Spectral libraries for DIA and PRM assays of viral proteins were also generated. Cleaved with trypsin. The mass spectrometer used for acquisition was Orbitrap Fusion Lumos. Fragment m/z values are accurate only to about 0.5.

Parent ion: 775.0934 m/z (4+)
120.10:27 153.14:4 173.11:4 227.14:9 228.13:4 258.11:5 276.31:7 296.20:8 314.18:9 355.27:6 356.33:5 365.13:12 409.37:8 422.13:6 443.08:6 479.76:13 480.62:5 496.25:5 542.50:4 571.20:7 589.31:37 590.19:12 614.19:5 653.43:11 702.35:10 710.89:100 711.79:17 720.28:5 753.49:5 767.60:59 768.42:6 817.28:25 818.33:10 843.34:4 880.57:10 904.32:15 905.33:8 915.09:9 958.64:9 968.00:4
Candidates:
1. RRWDNDDMTDDIPESSLFSPMPSEEK - near certain
Modified residues: none
Formula: C130H197N35O49S2
Monoisotopic mass: 3096.3441 Da
Error: +0.1 ppm
Intensity explained: 82%
Bond coverage: 13 of 25
Order not shown by the fragments: R1-D4, M8-D10, P13-E14, S15-F18, P22-E24, E25-K26
Fragment matches:
276.31 → y2 +EK
589.31 → y5 +PSE
720.28 → y6 +M
817.28 → y7 +P
409.37 → y7^2+
904.32 → y8 +S
614.19 → b4
365.13 → b5^2+ +N
843.34 → b6 +D
422.13 → b6^2+
479.76 → b7^2+ +D
653.43 → b10^2+ +MTD
710.89 → b11^2+ +D
767.60 → b12^2+ +I
880.57 → b14^2+ +PE
258.11 → y2-H2O
571.20 → y5-H2O
702.35 → y6-H2O
296.20 → b2-NH3
915.09 → b15-H2O^2+
958.64 → b7 or b16-H2O^2+
120.10 → imm F
590.19 → y5 isotope
818.33 → y7 isotope
905.33 → y8 isotope